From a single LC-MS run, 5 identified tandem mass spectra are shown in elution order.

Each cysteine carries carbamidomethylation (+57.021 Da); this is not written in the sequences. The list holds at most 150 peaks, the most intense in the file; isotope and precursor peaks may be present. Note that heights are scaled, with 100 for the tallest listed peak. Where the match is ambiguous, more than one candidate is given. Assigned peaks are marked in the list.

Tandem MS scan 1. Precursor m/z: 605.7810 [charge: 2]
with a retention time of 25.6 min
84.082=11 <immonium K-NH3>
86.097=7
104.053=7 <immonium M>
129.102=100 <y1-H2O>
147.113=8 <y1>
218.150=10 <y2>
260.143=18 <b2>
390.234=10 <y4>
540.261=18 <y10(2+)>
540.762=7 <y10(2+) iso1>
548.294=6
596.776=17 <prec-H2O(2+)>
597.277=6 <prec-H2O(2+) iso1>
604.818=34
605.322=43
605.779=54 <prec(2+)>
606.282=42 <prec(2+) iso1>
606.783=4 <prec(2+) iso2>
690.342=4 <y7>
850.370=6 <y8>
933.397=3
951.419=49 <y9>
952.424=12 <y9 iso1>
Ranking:
#1 MKTCNADATAK: 95%

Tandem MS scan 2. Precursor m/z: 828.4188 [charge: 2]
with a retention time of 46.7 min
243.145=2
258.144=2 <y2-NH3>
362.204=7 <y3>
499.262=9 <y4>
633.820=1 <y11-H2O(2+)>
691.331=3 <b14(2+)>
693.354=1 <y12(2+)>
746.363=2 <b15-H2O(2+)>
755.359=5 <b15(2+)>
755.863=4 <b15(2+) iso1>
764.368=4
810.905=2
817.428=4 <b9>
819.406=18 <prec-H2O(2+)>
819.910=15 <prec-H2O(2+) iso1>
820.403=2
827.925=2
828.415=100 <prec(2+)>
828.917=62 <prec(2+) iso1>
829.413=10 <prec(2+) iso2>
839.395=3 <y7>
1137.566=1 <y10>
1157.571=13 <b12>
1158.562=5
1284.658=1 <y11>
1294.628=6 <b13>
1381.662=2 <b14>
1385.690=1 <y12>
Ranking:
#1 GGGVTFAARPQDHSQK: 99%

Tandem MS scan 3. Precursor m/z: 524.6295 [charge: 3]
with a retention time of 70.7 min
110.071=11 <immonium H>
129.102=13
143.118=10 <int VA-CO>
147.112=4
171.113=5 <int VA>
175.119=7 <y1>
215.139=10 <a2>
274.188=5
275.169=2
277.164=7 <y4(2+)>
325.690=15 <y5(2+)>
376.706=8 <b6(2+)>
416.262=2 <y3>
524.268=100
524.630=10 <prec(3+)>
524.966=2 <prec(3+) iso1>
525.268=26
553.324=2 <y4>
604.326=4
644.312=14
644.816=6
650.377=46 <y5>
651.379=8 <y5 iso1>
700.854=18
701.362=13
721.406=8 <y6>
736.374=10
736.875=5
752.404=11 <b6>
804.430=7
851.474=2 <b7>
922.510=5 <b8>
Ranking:
#1 ELRPQQVAPHLQR: 99%

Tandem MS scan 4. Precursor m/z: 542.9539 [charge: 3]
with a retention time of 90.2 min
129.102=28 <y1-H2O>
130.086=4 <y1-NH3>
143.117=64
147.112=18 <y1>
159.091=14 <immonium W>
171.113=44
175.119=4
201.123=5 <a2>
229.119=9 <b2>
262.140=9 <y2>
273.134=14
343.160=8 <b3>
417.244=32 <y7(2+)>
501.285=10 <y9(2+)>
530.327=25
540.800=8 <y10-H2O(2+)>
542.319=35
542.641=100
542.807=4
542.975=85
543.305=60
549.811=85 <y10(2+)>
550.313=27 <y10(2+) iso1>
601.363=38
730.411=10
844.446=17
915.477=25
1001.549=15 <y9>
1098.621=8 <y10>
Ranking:
#1 LDNWPPASLKKDDK: 99%

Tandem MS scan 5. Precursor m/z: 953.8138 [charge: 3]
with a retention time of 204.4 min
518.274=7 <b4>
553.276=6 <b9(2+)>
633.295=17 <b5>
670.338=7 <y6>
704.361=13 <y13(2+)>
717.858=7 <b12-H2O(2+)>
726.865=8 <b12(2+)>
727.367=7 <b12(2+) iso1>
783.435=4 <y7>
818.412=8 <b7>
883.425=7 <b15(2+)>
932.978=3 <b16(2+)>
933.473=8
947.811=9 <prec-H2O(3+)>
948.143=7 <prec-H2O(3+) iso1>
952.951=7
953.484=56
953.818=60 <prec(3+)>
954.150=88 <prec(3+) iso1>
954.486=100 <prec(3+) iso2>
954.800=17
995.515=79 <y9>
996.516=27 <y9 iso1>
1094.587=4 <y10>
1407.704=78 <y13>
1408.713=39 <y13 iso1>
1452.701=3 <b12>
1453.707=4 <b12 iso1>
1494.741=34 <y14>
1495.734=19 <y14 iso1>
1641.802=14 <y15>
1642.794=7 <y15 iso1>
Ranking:
#1 RVFDDGKWTLFSPSEVPDLHDLTGK: 90%

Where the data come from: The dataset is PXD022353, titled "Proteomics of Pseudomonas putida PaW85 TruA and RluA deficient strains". The biological material was derived from Pseudomonas putida KT2440. The protease here was trypsin. The mass spectrometer used for acquisition was LTQ Orbitrap XL.